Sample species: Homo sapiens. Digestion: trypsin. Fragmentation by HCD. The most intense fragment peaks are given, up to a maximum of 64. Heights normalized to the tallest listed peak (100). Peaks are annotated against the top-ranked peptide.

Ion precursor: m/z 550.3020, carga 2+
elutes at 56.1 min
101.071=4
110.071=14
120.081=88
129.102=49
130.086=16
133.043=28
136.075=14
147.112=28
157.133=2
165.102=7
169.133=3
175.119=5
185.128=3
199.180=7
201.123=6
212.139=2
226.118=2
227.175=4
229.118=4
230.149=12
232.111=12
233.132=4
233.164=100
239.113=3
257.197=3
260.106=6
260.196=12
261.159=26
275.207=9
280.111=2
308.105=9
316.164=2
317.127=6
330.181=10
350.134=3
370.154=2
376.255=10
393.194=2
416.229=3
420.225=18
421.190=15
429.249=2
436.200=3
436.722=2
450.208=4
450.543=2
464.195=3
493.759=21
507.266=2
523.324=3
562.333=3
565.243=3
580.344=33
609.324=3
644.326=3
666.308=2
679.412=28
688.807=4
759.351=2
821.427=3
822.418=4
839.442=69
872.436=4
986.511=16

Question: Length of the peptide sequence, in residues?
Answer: 9 amino acid residues.

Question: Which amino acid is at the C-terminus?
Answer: It is lysine (K).

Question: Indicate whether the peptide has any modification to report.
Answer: Yes, modified as follows: carbamidomethylation on C3.

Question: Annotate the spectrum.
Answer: 147.112 (y1 +K), 275.207 (y2 +K), 376.255 (y3 +T), 523.324 (y4 +F), 580.344 (y5 +G), 679.412 (y6 +V), 839.442 (y7 +C[+57.0215]), 420.225 (y7^2), 986.511 (y8 +F), 493.759 (y8^2), 261.159 (b2 +LF), 421.190 (b3 +C[+57.0215]), 129.102 (y1-H2O), 130.086 (y1-NH3), 257.197 (y2-H2O), 562.333 (y5-H2O), 821.427 (y7-H2O), 822.418 (y7-NH3), 233.164 (a2), 393.194 (a3), 212.139 (internal-TK-H2O), 230.149 (internal-TK), 232.111 (internal-C[+57.0215]V-CO), 260.106 (internal-C[+57.0215]V), 280.111 (internal-FC[+57.0215]-CO), 308.105 (internal-FC[+57.0215]), 317.127 (internal-C[+57.0215]VG), 464.195 (internal-FC[+57.0215]VG), 120.081 (F immonium), 133.043 (C(cam) immonium)

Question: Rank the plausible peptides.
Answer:
- LFC[+57.0215]VGFTKK	99%